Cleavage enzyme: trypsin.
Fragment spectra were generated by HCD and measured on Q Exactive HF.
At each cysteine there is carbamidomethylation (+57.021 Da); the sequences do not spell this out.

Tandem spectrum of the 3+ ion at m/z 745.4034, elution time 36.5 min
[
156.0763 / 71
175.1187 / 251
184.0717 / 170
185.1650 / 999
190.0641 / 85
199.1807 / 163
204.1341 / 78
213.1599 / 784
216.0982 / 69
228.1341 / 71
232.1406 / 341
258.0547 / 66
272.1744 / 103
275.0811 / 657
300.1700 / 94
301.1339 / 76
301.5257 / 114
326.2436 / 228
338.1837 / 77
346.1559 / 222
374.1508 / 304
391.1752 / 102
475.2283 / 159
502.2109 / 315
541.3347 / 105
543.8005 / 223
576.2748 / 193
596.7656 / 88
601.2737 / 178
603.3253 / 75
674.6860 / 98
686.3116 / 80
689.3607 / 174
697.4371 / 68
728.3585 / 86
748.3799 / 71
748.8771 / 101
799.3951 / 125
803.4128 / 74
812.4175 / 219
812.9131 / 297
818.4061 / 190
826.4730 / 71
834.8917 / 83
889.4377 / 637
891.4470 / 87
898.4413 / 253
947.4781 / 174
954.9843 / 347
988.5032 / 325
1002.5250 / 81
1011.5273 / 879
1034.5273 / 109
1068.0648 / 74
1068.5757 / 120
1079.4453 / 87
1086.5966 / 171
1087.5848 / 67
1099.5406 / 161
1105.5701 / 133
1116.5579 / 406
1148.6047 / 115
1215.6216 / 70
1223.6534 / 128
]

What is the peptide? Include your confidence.
* VILIGDERDHPYERPPLSK (0.99)

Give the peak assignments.
m/z 541.3347: y5
m/z 697.4371: y6
m/z 826.4730: y7
m/z 1086.5966: y9
m/z 543.8005: y9(2+)
m/z 1223.6534: y10
m/z 812.4175: y13(2+)
m/z 898.4413: y15(2+)
m/z 954.9843: y16(2+)
m/z 674.6860: y17(3+)
m/z 1068.0648: y18(2+)
m/z 213.1599: b2
m/z 326.2436: b3
m/z 1148.6047: b10
m/z 1068.5757: y9-H2O
m/z 603.3253: y10-H2O(2+)
m/z 803.4128: y13-H2O(2+)
m/z 889.4377: y15-H2O(2+)
m/z 1002.5250: y17-H2O(2+)
m/z 185.1650: a2
m/z 812.9131: y13(2+) isotope